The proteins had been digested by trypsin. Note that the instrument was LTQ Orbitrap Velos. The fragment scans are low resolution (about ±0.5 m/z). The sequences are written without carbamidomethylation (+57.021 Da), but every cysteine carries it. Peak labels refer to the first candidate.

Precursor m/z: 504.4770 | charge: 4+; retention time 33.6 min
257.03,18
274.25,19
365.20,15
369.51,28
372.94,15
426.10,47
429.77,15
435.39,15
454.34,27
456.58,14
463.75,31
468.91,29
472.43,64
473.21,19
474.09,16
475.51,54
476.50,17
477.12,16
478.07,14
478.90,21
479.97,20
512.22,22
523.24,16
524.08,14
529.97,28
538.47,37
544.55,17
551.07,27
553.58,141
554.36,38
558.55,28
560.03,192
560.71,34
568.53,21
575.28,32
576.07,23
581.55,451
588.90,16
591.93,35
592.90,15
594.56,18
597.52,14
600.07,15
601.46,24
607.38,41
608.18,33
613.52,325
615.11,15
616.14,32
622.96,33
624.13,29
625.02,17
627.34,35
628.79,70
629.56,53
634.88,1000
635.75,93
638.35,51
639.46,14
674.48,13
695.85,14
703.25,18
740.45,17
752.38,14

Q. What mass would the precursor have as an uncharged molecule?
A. It is 2013.879 Da, since (m/z − 1.00728) × 4 gives that value.

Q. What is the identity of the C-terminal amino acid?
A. Lysine, symbol K.

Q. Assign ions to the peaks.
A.
512.22 → y4+
634.88 → y16+++
616.14 → b5+
638.35 → b11++

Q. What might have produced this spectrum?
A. LCERGEASKEDIDM[Oxidation]AM[Oxidation]K
Confidence in the match: almost certain

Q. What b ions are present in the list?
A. b5 and b11.

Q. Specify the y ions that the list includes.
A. y4 and y16.

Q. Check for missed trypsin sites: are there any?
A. Uncut after R4 and K9; total 2.

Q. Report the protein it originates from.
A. Hydroxyacyl-coenzyme A dehydrogenase, mitochondrial (HADH, F1N338), residues 233 to 249.